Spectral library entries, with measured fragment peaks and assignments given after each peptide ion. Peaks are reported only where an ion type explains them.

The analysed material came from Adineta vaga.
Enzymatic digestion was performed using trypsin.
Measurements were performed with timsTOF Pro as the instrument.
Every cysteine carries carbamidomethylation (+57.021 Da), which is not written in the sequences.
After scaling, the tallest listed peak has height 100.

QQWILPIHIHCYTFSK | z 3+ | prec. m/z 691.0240
426.1784 | 20 <b3-NH3>
461.2872 | 5 <internal LPIH>
539.2623 | 21 <b4-NH3>
596.7823 | 7 <y9++>
651.3691 | 5 <b5-H2O>
749.8826 | 6 <y12-NH3++>
758.3950 | 23 <y12++>
805.3599 | 11 <y6>
861.4932 | 5 <b7-H2O>
907.9724 | 15 <y14++>
942.4154 | 21 <y7>
1055.4961 | 9 <y8>
1192.5560 | 22 <y9>
1305.6458 | 5 <y10>
1402.6980 | 100 <y11>
1515.7838 | 47 <y12>
1628.8652 | 32 <y13>
1796.9216 | 10 <y14-H2O>
1814.9393 | 31 <y14>
Confidence in the match: high

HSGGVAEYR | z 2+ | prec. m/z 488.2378
225.0970 | 3 <b2>
321.1572 | 5 <y2-NH3>
338.1830 | 14 <y2>
438.2102 | 2 <b5>
450.2028 | 2 <y3-NH3>
509.2492 | 4 <b6>
521.2361 | 4 <y4-NH3>
538.2643 | 7 <y4>
610.2977 | 3 <a7>
620.2789 | 4 <b7-H2O>
637.3292 | 2 <y5>
638.2896 | 6 <b7>
694.3526 | 9 <y6>
734.3477 | 3 <y7-NH3>
751.3751 | 55 <y7>
801.3575 | 1 <b8>
838.4058 | 100 <y8>
975.4692 | 28 <parent>
Confidence in the match: high

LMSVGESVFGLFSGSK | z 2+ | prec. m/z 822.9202
314.1535 | 25 <b3-H2O>
413.2248 | 18 <b4-H2O>
525.2688 | 32 <y5>
695.3749 | 71 <y7>
814.4018 | 65 <parent-NH3++>
842.4404 | 100 <y8>
1028.5454 | 60 <y10>
1157.5850 | 17 <y11>
1214.6050 | 99 <y12>
1313.6696 | 30 <y13>
1400.7062 | 30 <y14>
Confidence in the match: high